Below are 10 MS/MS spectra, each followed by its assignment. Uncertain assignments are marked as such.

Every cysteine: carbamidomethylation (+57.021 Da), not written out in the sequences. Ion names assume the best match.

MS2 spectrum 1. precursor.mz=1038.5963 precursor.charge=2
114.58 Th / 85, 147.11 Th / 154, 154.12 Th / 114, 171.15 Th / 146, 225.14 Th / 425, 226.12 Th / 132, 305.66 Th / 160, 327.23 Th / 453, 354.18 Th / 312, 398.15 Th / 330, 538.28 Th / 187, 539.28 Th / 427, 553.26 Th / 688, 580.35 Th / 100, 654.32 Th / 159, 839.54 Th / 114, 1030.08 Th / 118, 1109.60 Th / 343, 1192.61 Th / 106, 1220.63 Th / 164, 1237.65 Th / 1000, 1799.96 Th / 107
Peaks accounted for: 147.11 [y1]; 354.18 [internal QPQ]; 580.35 [internal PQQLL]; 654.32 [b5]; 839.54 [y7]; 1030.08 [prec-NH3++]; 1109.60 [b9]; 1220.63 [b10-NH3]; 1237.65 [b10]; 1799.96 [b15-NH3]
Top candidate: (+43.01)-LRPEDITQIQPQQLLLK
Match probability: 0.30
Measured neutral mass: 2075.178 Da

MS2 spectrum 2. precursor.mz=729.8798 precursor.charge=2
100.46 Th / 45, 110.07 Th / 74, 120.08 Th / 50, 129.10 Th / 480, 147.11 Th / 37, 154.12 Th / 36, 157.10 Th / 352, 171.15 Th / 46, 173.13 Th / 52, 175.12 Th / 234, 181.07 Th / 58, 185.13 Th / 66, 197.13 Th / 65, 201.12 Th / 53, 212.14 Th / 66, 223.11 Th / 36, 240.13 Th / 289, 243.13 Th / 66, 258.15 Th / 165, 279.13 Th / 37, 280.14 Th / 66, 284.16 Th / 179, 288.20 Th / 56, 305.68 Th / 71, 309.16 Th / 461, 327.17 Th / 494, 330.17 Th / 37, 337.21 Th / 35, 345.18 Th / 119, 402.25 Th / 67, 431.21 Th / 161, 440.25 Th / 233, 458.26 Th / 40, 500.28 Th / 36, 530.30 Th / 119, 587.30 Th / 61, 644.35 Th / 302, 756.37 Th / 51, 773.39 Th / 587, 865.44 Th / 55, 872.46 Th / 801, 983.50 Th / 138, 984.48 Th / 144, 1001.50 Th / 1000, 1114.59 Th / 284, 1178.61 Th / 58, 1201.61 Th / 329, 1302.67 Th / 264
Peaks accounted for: 129.10 [a1]; 157.10 [b1]; 173.13 [internal SL-CO]; 175.12 [y1]; 201.12 [internal SL]; 240.13 [b2-H2O]; 243.13 [internal LE]; 258.15 [b2]; 288.20 [y2]; 327.17 [b3-H2O]; 330.17 [internal SLE]; 345.18 [b3]; 402.25 [y3]; 431.21 [internal TSLE]; 440.25 [b4-H2O]; 458.26 [b4]; 530.30 [y4]; 587.30 [b5]; 644.35 [y5]; 756.37 [y6-NH3]; 773.39 [y6]; 872.46 [y7]; 983.50 [y8-H2O]; 984.48 [y8-NH3]; 1001.50 [y8]; 1114.59 [y9]; 1201.61 [y10]; 1302.67 [y11]
Top candidate: (+43.01)-ITSLEVENQNLR
Match probability: 0.90
Calculated monoisotopic mass: 1457.7474 Da | Measured neutral mass: 1457.745 Da | Order taken from the database: none

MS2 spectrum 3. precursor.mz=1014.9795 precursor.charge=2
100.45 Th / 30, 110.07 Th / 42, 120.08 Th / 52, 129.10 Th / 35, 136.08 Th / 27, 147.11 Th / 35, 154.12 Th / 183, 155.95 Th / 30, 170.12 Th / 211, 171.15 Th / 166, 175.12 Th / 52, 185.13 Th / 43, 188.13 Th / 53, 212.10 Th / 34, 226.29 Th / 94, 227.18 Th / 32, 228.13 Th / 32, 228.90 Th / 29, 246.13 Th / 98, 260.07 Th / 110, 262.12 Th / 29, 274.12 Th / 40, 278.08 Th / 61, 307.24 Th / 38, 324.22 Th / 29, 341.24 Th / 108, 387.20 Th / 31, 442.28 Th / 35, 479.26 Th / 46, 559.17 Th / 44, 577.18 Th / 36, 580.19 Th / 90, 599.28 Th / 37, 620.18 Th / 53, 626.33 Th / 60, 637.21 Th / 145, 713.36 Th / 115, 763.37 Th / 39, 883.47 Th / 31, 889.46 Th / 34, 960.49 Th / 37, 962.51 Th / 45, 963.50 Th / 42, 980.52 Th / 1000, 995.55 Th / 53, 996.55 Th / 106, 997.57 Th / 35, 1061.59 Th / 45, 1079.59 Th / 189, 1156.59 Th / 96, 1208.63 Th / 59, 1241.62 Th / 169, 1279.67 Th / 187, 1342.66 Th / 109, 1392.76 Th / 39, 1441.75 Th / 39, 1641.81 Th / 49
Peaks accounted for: 120.08 [imm F]; 129.10 [y1-H2O]; 147.11 [y1]; 185.13 [internal LA]; 228.13 [internal GGL]; 260.07 [b2-H2O]; 262.12 [internal FN]; 278.08 [b2]; 479.26 [y4]; 580.19 [b5]; 620.18 [b6-NH3]; 626.33 [y5]; 637.21 [b6]; 713.36 [y6]; 883.47 [y8]; 962.51 [y9-H2O]; 963.50 [y9-NH3]; 980.52 [y9]; 1079.59 [y10]; 1208.63 [y11]; 1279.67 [y12]; 1392.76 [y13]
Top candidate: (+43.01)-SM(+15.99)MNGGLAEVPGLSFNFAK
Match probability: 0.90
Calculated monoisotopic mass: 2027.9445 Da | Measured neutral mass: 2027.944 Da | Order taken from the database: S1-M2, M3-G5, G12-L13, N16-A18

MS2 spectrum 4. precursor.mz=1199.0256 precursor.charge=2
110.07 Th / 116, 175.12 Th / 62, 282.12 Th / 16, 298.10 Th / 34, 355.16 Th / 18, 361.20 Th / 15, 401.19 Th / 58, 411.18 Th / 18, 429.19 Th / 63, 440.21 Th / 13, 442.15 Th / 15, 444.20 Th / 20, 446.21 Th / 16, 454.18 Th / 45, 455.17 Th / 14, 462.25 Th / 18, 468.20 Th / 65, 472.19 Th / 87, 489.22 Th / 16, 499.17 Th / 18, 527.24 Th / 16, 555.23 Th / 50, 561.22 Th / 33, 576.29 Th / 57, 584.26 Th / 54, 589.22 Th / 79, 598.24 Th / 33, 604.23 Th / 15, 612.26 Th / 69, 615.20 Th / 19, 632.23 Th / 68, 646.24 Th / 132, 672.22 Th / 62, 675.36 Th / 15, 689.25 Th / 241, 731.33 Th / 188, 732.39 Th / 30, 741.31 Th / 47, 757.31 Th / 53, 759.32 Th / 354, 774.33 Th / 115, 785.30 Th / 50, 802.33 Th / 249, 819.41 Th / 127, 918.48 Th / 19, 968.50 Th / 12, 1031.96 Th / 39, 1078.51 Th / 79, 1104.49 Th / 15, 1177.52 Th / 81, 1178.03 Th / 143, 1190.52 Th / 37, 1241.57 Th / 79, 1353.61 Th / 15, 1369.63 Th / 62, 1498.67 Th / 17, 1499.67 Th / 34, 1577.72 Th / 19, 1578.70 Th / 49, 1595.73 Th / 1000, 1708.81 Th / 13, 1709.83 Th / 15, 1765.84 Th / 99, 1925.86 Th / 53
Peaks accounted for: 110.07 [imm H]; 175.12 [y1]; 282.12 [internal GSH]; 298.10 [internal HC]; 355.16 [internal PEQ]; 361.20 [y2]; 442.15 [internal GSHC]; 444.20 [a4]; 454.18 [b4-H2O]; 462.25 [y3]; 468.20 [internal HCGI]; 472.19 [b4]; 576.29 [y4]; 604.23 [a5]; 632.23 [b5]; 675.36 [y5]; 689.25 [b6]; 774.33 [a7]; 802.33 [b7]; 819.41 [y7]; 918.48 [y8]; 1031.96 [y17++]; 1078.51 [y9]; 1190.52 [prec-NH3++]; 1241.57 [y10]; 1369.63 [y11]; 1498.67 [y12]; 1577.72 [y13-H2O]; 1578.70 [y13-NH3]; 1595.73 [y13]; 1708.81 [y14]; 1709.83 [y14 iso1]; 1765.84 [y15]; 1925.86 [y16]
Top candidate: (+43.01)-FGSHCGIPEQYCVSGVNTWR
Match probability: 0.90
Calculated monoisotopic mass: 2396.0426 Da | Measured neutral mass: 2396.037 Da | Order taken from the database: F1-S3, S14-G15

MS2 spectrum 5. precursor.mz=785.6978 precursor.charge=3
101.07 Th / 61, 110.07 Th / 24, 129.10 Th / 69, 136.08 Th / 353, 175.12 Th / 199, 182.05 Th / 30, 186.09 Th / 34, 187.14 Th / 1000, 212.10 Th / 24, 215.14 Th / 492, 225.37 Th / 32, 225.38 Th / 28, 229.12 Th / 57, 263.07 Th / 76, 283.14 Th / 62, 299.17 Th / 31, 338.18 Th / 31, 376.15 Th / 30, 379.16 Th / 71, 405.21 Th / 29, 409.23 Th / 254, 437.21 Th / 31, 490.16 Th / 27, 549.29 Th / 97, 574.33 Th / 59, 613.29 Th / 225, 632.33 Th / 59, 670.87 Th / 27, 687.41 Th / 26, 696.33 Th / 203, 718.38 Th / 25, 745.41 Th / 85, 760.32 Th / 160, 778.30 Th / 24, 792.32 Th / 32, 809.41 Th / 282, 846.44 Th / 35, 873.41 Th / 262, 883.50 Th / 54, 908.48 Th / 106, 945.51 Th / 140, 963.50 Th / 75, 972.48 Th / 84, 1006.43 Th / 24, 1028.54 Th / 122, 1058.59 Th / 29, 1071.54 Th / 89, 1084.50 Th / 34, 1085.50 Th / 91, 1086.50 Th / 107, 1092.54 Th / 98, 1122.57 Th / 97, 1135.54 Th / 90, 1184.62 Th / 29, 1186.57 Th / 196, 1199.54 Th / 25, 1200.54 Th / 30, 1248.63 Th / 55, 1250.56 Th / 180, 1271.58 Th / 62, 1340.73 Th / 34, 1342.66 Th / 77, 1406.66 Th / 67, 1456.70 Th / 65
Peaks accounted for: 110.07 [imm H]; 136.08 [imm Y]; 175.12 [y1]; 186.09 [internal AN]; 187.14 [a2]; 215.14 [b2]; 229.12 [internal ID]; 263.07 [internal DM(+15.99)]; 376.15 [internal IDM(+15.99)]; 409.23 [y3]; 437.21 [y7++]; 760.32 [y6]; 873.41 [y7]; 972.48 [y8]; 1135.54 [y9]; 1250.56 [y10]; 1406.66 [y12]
Top candidate: TIIDM(+15.99)SSANGVDYVIMGM(+31.99)PHR
Match probability: 0.20
Also possible: TIIDM(+15.99)SSANGVDYVIM(+31.99)GMPHR (confidence 0.20)
Measured neutral mass: 2354.072 Da

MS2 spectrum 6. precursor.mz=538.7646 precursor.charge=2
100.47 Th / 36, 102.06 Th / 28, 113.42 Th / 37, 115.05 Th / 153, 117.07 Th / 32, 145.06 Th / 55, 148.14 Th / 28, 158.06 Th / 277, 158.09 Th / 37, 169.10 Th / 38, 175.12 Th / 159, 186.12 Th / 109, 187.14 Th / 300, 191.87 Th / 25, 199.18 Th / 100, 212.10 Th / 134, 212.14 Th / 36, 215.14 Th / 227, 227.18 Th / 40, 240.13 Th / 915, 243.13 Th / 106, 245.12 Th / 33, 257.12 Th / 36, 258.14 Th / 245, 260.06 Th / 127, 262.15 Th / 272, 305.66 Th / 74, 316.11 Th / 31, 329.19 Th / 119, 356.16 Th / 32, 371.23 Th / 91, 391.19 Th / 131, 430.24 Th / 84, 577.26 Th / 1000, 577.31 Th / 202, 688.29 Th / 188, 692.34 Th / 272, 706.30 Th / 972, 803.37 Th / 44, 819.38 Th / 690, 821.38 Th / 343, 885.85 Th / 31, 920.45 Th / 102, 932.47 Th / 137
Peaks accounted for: 102.06 [imm E]; 117.07 [a1]; 145.06 [b1]; 158.09 [y1-NH3]; 175.12 [y1]; 199.18 [internal LL-CO]; 215.14 [internal LE-CO]; 227.18 [internal LL]; 240.13 [b2-H2O]; 243.13 [internal LE]; 245.12 [y2-NH3]; 258.14 [b2]; 262.15 [y2]; 316.11 [internal EGE]; 371.23 [b3]; 391.19 [y3]; 577.26 [y5]; 688.29 [y6-H2O]; 706.30 [y6]; 819.38 [y7]; 932.47 [y8]
Top candidate: (+43.01)-TLLEGEESR
Match probability: 0.90
Calculated monoisotopic mass: 1075.5146 Da | Measured neutral mass: 1075.515 Da | Order taken from the database: G5-E6

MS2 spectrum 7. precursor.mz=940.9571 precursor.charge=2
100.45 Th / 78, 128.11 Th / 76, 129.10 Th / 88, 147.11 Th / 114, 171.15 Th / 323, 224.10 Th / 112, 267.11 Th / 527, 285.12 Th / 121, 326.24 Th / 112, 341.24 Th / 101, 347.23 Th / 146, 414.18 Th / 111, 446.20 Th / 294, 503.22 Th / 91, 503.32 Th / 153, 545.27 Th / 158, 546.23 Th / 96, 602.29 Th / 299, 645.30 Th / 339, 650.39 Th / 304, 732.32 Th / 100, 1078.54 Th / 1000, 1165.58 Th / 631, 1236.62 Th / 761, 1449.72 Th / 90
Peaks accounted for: 129.10 [y1-H2O]; 147.11 [y1]; 267.11 [b3-H2O]; 285.12 [b3]; 347.23 [y3]; 414.18 [b4-H2O]; 446.20 [internal PSFN]; 503.32 [y5]; 545.27 [internal PSFNV]; 546.23 [b5]; 645.30 [b6]; 650.39 [y6]; 1078.54 [y10]; 1165.58 [y11]; 1236.62 [y12]; 1449.72 [y14]
Top candidate: (+43.01)-GPSFNVASPESDFGVSLK
Match probability: 0.85
Calculated monoisotopic mass: 1879.8952 Da | Measured neutral mass: 1879.900 Da | Order taken from the database: G1-S3, P9-D12, G14-V15, S16-L17

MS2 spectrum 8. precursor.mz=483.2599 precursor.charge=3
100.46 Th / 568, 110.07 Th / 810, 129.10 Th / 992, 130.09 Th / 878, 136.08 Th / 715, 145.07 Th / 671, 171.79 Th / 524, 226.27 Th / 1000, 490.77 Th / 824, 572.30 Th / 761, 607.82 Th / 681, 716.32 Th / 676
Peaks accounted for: no assignments
Top candidate: no confident match
Measured neutral mass: 1446.758 Da

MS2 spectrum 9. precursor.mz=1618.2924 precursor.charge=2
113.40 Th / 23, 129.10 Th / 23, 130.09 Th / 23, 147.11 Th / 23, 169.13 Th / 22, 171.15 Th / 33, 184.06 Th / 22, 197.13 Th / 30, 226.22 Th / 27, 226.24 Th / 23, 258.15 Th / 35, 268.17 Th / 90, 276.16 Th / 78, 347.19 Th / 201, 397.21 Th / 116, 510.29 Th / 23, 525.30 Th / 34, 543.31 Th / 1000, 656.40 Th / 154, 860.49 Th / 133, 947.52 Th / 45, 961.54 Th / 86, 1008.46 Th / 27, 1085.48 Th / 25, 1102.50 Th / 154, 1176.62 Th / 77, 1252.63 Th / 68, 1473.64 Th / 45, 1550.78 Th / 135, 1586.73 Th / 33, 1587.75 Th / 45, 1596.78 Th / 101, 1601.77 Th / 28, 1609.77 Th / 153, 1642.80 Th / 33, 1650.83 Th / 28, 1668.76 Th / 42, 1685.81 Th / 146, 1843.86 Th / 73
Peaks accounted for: 129.10 [y1-H2O]; 130.09 [y1-NH3]; 147.11 [y1]; 169.13 [internal PV-CO]; 197.13 [internal PV]; 258.15 [y2-H2O]; 268.17 [internal PVA]; 276.16 [y2]; 347.19 [y3]; 397.21 [internal PVAE]; 525.30 [y5-H2O]; 543.31 [y5]; 656.40 [y6]; 860.49 [y8]; 961.54 [y9]; 1085.48 [b9-NH3]; 1102.50 [b9]; 1176.62 [y11]; 1252.63 [y23++]; 1473.64 [b12]; 1550.78 [y15]; 1586.73 [b13]; 1587.75 [b13 iso1]; 1609.77 [prec-NH3++]; 1668.76 [b14-NH3]; 1685.81 [b14]; 1843.86 [b16]
Top candidate: (+43.01)-TTEELDRVDQNELVSASESQTGFLPVAEK
Match probability: 0.65
Measured neutral mass: 3234.570 Da

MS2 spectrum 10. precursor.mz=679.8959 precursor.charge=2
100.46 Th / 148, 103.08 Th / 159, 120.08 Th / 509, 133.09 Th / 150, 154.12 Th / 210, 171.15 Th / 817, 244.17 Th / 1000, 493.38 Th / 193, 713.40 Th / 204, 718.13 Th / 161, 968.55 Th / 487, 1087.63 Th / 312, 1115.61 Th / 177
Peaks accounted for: 120.08 [imm F]; 244.17 [y2]; 713.40 [b6]; 968.55 [b9]; 1087.63 [a10]; 1115.61 [b10]
Top candidate: (+43.01)-TRIEGLLAAFPK
Match probability: 0.30
Measured neutral mass: 1357.777 Da

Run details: Species: Mus musculus. Experimental condition: strain: NIH3T3; material: cell lysate; extract: biotinylated 20(S)-hydroxycholesterol probe pulldown. Cleavage enzyme: trypsin. The spectra were recorded with HCD fragmentation.